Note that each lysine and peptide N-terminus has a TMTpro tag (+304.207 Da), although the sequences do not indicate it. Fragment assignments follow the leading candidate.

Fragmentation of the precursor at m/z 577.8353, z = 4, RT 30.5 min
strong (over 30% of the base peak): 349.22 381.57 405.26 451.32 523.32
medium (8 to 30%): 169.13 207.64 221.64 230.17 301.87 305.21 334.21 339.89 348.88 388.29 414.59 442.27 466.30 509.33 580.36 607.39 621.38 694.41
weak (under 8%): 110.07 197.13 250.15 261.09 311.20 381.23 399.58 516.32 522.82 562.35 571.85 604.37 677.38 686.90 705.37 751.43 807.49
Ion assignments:
y(1): 451.32
y(2): 580.36
y(3): 694.41
y(4): 807.49
b(1): 442.27
b(1)++: 221.64
b(2)++: 250.15
b(3)++: 466.30
b(3)+++: 311.20
b(4)++: 523.32
b(4)+++: 349.22
b(5)++: 571.85
b(5)+++: 381.57
b(6)++: 621.38
b(6)+++: 414.59
b(7)++: 686.90
b(8)++: 751.43
y(2)-H2O: 562.35
y(3)-NH3: 677.38
PV-CO internal: 169.13
PV internal: 197.13
ME internal: 261.09
GKN internal: 604.37
immonium H: 110.07
intact tag: 305.21
Peptide: HGKNPVMELNEK
P(correct): 99%
Alternative assignments: n/a
Mods: only the fixed ones; Elemental formula: C83[13C]21H173N21[15N]6O28S; Calculated mass: 2307.3191 Da; Mass error: -3.0 ppm; Bonds covered: 11 of 11; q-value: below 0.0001; Source protein: Interleukin enhancer-binding factor 3 (ILF3, Q12906); Residues: 524-535; Measured neutral mass: 2307.312 Da; Order taken from the database: none

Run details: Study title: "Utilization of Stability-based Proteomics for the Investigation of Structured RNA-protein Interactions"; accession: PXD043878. Sample source (organism): Homo sapiens. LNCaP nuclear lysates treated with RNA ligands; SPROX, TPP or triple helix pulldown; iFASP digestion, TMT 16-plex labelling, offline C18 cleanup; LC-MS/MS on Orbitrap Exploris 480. The sample: strain: LNCaP; material: nuclear lysate. Proteins were digested with trypsin. Which instrument and fragmentation? Orbitrap Exploris 480 and HCD.